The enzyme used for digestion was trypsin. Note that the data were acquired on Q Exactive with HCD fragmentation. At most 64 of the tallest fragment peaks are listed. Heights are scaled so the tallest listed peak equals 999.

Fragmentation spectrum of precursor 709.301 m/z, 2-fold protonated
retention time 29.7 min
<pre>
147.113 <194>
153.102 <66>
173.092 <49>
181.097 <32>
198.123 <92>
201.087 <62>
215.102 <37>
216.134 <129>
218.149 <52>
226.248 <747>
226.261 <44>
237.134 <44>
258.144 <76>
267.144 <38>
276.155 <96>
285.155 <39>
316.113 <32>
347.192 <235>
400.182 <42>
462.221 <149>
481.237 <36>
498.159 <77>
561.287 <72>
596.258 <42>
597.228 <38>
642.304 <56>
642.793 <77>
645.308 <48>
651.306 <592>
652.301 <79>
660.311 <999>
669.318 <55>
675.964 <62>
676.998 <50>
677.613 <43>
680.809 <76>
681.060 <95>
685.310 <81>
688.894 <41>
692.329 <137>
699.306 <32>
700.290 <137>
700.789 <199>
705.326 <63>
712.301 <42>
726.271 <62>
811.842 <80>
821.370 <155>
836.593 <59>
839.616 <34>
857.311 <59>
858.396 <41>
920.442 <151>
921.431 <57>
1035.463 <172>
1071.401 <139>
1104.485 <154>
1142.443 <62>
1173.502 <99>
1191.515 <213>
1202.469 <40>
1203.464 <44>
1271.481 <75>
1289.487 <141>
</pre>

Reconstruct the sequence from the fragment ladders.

With a charge of 2+, the precursor at m/z 709.301 amounts to 1416.587 Da as a neutral molecule.

y ions: C-terminus first, starting mass water plus a proton (19.018):
y1 147.113: +128.095 = K
y2 276.155: +129.042 = E
y3 347.192: +71.037 = A
y4 462.221: +115.029 = D
y5 561.287: +99.066 = V
y6 692.329: +131.042 = M
y7 821.370: +129.041 = E
y8 920.442: +99.072 = V
y9 1035.463: +115.021 = D
y10 1202.469: +167.006 = S(+79.97)
y11 1289.487: +87.018 = S
Delta (MH+ - last y): 128.11 = K

Reading the b ions from the N-terminus, with a proton (1.007) as the start:
b2 216.134: +215.127 = maybe K + S; order not shown
b(n) 498.159: +282.025 = unidentified residues
b(n) 597.228: +99.069 = V
b(n) 726.271: +129.043 = E
b(n) 857.311: +131.040 = M
b(n) 1071.401: +214.090 = maybe D + V; order not shown
b(n) 1142.443: +71.042 = A
b(n) 1271.481: +129.038 = E
From the final b ion to the full peptide (MH+, water subtracted): 128.10 = K

Spectrum assigned to KSS[Phospho]DVEMVDAEK (calc. 1416.584 Da).

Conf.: almost certain, 98%
Marked peaks: y1 at 147.113, int. AE-CO at 173.092, b2-H2O at 198.123, int. AE at 201.087, int. DV at 215.102, b2 at 216.134, y2-H2O at 258.144, y2 at 276.155, b3-H3PO4 at 285.155, int. DAE at 316.113, y3 at 347.192, b4-H3PO4 at 400.182, y4 at 462.221, b4 at 498.159, y5 at 561.287, y11-H3PO4(2+) at 596.258, b5 at 597.228, parent-H3PO4(2+) at 660.311, y6 at 692.329, parent-H2O(2+) at 700.290, parent-NH3(2+) at 700.789, b6 at 726.271, y7 at 821.370, b7 at 857.311, b8-H3PO4 at 858.396, y8 at 920.442, y9 at 1035.463, b9 at 1071.401, y10-H3PO4 at 1104.485, b10 at 1142.443, b11-H3PO4 at 1173.502, y11-H3PO4 at 1191.515, y10 at 1202.469, y10 iso1 at 1203.464, b11 at 1271.481, y11 at 1289.487